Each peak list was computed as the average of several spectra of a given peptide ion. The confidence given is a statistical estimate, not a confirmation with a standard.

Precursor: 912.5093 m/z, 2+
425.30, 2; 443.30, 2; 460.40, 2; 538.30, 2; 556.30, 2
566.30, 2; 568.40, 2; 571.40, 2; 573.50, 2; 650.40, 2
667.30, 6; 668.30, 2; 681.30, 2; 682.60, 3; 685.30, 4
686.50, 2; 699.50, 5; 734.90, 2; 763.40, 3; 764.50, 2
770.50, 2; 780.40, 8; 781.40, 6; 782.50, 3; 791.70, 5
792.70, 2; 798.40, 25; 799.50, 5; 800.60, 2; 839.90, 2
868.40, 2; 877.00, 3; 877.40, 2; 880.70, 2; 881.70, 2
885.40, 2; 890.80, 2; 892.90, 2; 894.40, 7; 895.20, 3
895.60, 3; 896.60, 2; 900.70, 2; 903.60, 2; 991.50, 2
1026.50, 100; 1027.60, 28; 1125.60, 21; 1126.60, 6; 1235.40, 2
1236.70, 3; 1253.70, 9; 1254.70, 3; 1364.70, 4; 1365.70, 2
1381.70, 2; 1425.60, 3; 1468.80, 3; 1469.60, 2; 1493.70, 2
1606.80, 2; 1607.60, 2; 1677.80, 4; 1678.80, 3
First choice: IEISQQVPENLIELAK (0.99)
Molecular formula: C81H138N20O27; Organism: Schizosaccharomyces pombe; Residues the ladder does not order: I1-I3, S4-Q5, P8-I12
Peak assignments: [(460.40, "y4"), (1026.50, "y9"), (1125.60, "y10 +V"), (1253.70, "y11 +Q"), (1468.80, "y13 +SQ"), (699.50, "b6"), (798.40, "b7 +V"), (1493.70, "b13"), (1606.80, "b14 +L"), (1677.80, "b15 +A"), (556.30, "y5-17"), (1236.70, "y11-17"), (681.30, "b6-18"), (780.40, "b7-18"), (877.40, "b8-18"), (903.60, "precursor-18^2"), (799.50, "b7 iso1"), (1027.60, "y9 iso1"), (1126.60, "y10 iso1"), (1254.70, "y11 iso1"), (1678.80, "b15 iso1")]

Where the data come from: The specimen is from Schizosaccharomyces pombe. For these spectra the fragmentation method was CID. The fragment scans are low resolution (about ±0.5 m/z).